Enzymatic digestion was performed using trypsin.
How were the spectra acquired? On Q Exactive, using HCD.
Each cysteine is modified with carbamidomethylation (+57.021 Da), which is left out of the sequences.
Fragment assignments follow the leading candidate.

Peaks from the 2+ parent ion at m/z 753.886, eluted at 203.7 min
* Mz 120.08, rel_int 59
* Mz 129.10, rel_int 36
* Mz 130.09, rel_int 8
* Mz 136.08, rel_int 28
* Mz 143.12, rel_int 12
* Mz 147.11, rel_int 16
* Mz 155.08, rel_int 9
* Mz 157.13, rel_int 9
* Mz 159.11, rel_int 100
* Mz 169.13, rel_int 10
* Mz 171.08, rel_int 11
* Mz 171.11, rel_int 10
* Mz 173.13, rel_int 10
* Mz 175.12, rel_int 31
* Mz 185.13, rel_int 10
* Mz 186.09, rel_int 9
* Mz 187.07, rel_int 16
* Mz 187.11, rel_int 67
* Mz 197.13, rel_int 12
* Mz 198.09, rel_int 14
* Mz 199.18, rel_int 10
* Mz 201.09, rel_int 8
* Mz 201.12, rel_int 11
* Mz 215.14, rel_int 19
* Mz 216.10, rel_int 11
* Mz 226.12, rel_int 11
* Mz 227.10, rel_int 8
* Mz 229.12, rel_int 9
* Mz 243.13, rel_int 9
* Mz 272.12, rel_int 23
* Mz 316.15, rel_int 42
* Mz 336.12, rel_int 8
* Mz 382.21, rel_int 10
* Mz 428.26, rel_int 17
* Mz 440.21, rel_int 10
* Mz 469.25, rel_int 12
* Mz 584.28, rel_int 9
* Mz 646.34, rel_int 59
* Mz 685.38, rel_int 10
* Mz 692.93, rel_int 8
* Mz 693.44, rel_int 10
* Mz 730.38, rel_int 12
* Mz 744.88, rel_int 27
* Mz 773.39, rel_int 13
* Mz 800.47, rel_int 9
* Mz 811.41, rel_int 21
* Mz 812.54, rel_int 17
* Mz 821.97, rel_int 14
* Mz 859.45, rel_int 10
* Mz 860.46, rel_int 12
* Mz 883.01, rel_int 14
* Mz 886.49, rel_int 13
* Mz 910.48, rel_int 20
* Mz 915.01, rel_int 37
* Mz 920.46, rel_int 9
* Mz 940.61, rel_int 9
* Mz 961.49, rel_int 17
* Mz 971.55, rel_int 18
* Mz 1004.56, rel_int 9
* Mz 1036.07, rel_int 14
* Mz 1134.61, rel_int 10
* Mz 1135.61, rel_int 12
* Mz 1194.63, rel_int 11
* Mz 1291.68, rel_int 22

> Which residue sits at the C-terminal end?
That is arginine (R).

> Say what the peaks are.
120.08: Imm-F | 175.12: y1+ | 198.09: b2-H2O+ | 216.10: b2+ | 382.21: internal PGGGL | 469.25: y3+ | 584.28: y4+ | 646.34: y12++ | 744.88: prec-H2O++ | 811.41: y6+ | 910.48: y7+ | 1194.63: y11+ | 1291.68: y12+

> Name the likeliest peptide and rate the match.
QSPGGGLVNLDFFR, 99%

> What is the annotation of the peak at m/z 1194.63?
Assignment for m/z 1194.63: y11+, i.e. the last 11 residues (GGGLVNLDFFR), charge 1+.

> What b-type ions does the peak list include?
b2.